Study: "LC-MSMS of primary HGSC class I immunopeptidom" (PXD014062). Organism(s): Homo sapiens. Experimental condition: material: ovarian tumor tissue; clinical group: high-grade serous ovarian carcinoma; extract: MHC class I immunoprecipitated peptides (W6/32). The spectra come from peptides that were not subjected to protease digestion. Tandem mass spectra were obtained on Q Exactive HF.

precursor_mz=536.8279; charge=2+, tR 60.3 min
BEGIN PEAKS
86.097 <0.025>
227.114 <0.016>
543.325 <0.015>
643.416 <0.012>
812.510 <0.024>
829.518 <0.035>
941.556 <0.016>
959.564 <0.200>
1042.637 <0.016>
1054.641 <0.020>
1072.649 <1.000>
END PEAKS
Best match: SRSVIIREL
Est. probability: 0.90
Not ruled out: none in contention
PTMs: none
Calculated monoisotopic mass: 1071.6400 Da
Mass error: +1.1 ppm
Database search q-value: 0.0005
Protein: E3 ubiquitin-protein ligase UBR5 (UBR5, O95071)
Organism: Homo sapiens
Observed mass: 1071.641 Da
Residues the ladder does not order: S1-R2, S3-V4, I6-R7
Assignments:
mz,ion
86.097,imm. L/I
227.114,b2-17
543.325,b5
643.416,y5
812.510,b7
829.518,y7
941.556,b8
1072.649,p